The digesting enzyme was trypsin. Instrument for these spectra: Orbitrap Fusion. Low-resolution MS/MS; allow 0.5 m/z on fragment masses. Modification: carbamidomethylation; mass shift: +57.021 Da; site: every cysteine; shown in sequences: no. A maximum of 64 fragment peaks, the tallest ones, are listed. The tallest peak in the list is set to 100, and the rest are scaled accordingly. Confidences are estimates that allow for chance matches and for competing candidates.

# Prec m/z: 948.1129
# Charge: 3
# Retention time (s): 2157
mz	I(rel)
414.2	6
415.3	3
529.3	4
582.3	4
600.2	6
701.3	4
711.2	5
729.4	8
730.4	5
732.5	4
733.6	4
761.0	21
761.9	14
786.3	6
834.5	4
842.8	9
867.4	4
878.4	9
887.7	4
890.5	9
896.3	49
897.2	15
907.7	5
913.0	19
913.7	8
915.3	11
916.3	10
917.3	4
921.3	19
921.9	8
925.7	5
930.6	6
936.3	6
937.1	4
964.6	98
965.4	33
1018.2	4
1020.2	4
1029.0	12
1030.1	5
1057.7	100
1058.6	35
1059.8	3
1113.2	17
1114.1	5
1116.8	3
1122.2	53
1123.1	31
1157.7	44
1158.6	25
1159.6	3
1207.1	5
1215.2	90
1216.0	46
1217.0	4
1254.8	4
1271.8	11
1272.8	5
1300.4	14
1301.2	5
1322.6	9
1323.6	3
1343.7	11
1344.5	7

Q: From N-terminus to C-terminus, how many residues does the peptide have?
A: Number of residues: 26.

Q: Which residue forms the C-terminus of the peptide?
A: R = arginine.

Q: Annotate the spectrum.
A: 732.5 [y12^2+]; 761.0 [y13^2+ +G]; 842.8 [y14^2+ +Y]; 964.6 [y16^2+ +PF]; 1029.0 [y17^2+ +E]; 1057.7 [y18^2+ +G]; 1122.2 [y19^2+ +E]; 1157.7 [y20^2+ +A]; 1215.2 [y21^2+ +D]; 1271.8 [y22^2+ +I]; 1300.4 [y23^2+ +G]; 1343.7 [y24^2+ +S]; 896.3 [y24^3+]; 414.2 [b5]; 529.3 [b6 +D]; 600.2 [b7 +A]; 729.4 [b8 +E]; 786.3 [b9 +G]; 915.3 [b10 +E]; 1322.6 [b13 +PFY]; 1113.2 [y19-H2O^2+]; 582.3 [b7-H2O]; 730.4 [b8 13C]; 1323.6 [b13 13C]

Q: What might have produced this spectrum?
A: {"GVSGIDAEGEPFYGPEEDKMLFDAIR": 0.99}

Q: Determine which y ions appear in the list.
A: y12, y13, y14, y16, y17, y18, y19, y20, y21, y22, y23 and y24.

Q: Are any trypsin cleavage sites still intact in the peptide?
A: 1 missed, following K19.